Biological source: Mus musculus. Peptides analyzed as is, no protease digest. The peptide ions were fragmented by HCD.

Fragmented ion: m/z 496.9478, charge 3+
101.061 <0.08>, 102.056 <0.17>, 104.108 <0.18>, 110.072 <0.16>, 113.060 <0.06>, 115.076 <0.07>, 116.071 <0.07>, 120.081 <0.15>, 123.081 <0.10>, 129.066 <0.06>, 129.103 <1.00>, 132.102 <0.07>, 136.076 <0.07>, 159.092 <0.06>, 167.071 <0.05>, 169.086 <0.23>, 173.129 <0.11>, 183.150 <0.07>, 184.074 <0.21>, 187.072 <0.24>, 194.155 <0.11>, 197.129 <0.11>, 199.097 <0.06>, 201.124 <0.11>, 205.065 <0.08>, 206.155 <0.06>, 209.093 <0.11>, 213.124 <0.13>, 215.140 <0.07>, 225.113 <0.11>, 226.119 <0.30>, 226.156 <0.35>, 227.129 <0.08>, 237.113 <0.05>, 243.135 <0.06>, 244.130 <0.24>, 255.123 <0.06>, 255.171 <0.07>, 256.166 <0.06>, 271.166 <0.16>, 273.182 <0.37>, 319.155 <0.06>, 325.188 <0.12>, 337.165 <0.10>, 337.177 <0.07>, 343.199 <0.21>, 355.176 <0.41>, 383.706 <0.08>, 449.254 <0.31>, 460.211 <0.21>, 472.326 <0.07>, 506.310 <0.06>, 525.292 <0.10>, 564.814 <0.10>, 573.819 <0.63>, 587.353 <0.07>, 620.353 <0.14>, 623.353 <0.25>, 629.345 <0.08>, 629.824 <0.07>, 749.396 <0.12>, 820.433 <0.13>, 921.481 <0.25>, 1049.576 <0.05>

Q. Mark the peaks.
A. 102.056 (imm(E)) | 120.081 (imm(F)) | 132.102 (y(1)) | 226.119 (b(2)-H2O) | 244.130 (b(2)) | 325.188 (b(3)-H2O) | 343.199 (b(3)) | 506.310 (y(4)) | 525.292 (y(9)++) | 564.814 (y(10)-H2O++) | 573.819 (y(10)++) | 620.353 (y(5)) | 623.353 (y(11)++) | 749.396 (y(6)) | 820.433 (y(7)) | 921.481 (y(8)) | 1049.576 (y(9))

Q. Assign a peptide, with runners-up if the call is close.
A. DKVPKTAENFRAL
Estimated confidence: very high
Close rivals: none close

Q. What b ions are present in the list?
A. b2 and b3.

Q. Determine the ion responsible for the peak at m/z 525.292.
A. The peak at m/z 525.292 is the ion y(9)++, which here means the last 9 residues (KTAENFRAL), charge 2+.

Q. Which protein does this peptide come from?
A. Peptidyl-prolyl cis-trans isomerase A (Ppia, P17742), residues 27 to 39.

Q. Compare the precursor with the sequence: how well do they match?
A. The mass error is +8.0 ppm, as the calculated m/z is 496.9438.